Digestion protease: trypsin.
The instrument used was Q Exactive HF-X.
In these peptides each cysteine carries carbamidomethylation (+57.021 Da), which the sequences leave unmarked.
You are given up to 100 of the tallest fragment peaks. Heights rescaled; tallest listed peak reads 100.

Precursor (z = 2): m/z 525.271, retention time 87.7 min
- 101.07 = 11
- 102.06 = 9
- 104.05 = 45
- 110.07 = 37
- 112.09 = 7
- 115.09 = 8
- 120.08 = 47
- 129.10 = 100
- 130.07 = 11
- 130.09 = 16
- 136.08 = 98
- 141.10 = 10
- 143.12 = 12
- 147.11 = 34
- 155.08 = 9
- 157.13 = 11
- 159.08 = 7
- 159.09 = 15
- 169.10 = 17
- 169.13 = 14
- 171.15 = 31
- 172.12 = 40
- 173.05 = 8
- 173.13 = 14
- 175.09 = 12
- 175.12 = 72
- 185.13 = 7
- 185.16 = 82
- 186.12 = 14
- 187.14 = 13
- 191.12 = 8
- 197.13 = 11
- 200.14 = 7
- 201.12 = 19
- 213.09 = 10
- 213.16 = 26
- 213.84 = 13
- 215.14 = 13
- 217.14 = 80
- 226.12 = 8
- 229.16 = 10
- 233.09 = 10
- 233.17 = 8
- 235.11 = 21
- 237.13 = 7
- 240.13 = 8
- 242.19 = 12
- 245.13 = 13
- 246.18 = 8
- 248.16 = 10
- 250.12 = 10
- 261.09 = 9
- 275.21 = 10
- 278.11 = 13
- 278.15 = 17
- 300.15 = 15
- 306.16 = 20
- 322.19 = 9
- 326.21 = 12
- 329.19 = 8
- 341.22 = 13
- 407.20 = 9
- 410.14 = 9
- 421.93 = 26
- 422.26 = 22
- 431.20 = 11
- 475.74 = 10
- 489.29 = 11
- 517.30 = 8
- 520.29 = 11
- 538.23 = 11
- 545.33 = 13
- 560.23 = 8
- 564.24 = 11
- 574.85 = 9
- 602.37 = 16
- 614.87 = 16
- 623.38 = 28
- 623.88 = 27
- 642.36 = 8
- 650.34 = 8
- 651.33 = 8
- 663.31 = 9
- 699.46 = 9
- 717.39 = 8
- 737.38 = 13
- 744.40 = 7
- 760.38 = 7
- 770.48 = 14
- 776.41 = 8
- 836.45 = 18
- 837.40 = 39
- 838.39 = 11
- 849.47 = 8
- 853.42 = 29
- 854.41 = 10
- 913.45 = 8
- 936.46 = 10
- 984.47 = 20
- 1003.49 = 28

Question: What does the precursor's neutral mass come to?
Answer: 1048.527 Da, the result of (m/z minus 1.00728) times 2.

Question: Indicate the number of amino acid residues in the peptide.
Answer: Length: 9 residues.

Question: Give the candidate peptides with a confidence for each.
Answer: {"IVDALMEMK": "99%"}

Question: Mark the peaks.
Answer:
129.10 → y(1)-18
185.16 → a(2)
104.05 → imm. M
837.40 → y(7)
147.11 → y(1)
213.16 → b(2)
278.15 → y(2)
130.09 → y(1)-17
538.23 → y(4)
936.46 → y(8)
407.20 → y(3)
102.06 → imm. E
651.33 → y(5)

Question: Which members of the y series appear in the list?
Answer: y1, y2, y3, y4, y5, y7 and y8.

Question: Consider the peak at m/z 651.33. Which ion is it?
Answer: m/z 651.33 is labelled y(5), which refers to the last 5 residues (LMEMK), charge 1+.

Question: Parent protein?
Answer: Uncharacterized protein (DPMN_011430, A0A9D4S1W9, Dreissena polymorpha), residues 187 to 195.

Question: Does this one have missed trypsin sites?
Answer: Zero.